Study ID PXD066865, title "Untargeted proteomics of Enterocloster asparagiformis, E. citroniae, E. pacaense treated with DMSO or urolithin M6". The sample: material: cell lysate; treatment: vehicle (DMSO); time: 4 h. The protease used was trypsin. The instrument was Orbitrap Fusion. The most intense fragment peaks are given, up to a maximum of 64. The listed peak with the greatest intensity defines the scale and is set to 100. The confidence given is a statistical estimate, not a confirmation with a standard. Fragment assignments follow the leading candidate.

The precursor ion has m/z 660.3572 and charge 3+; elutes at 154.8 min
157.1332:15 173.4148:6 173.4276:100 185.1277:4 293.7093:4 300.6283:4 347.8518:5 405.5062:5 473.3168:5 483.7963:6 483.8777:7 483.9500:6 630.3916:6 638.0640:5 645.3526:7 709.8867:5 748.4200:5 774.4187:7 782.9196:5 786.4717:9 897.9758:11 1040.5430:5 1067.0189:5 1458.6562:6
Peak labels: a(2) at 157.1332, b(2) at 185.1277, y(5)^2+ at 293.7093, y(4) at 473.3168, y(11)^2+ at 645.3526, y(12)-18^2+ at 709.8867, y(13)-17^2+ at 774.4187, y(13)^2+ at 782.9196, y(7) at 786.4717, y(15)^2+ at 897.9758
Shortlist: {"AITEQFFENIEAILKGR": 0.90}
Chemical formula: C90H143N23O27; Monoisotopic mass: 1978.0524 Da; Intensity explained: 30%; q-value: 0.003; Source protein: FprA family A-type flavoprotein (WMQ36_29710, A0ABV1DFK8); Species: Enterocloster hominis